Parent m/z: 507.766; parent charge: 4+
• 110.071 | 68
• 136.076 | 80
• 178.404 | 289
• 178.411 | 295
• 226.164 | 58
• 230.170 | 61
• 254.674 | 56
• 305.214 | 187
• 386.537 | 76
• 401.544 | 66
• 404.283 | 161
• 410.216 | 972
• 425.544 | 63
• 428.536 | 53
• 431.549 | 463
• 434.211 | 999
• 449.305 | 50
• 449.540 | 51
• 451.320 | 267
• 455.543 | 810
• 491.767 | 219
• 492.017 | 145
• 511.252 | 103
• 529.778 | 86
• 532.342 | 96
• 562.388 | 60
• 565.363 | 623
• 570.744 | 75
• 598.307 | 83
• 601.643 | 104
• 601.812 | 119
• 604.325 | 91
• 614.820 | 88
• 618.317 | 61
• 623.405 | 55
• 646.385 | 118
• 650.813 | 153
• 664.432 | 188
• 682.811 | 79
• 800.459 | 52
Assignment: [+304.2071]-VQNM[+15.9949]ALYADVGGK[+304.2071] with a calcium ion in place of two protons (+37.947 Da); the site is not settled
Match probability: 90%
Organism: Homo sapiens
Ion assignments:
451.32 → y1
226.16 → y1 2+
254.67 → y2 2+
565.36 → y3
664.43 → y4
618.32 → y9 2+
404.28 → b1
532.34 → b2
646.39 → b3
800.46 → b5-CH4SO
491.77 → prec-CH4SO 4+
136.08 → immonium Y
305.21 → intact tag
492.02 → prec-CH4SO 4+ iso1

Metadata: Sample species: Homo sapiens. Enzyme: trypsin. Mass spectrometer Orbitrap Fusion Lumos, fragmentation HCD.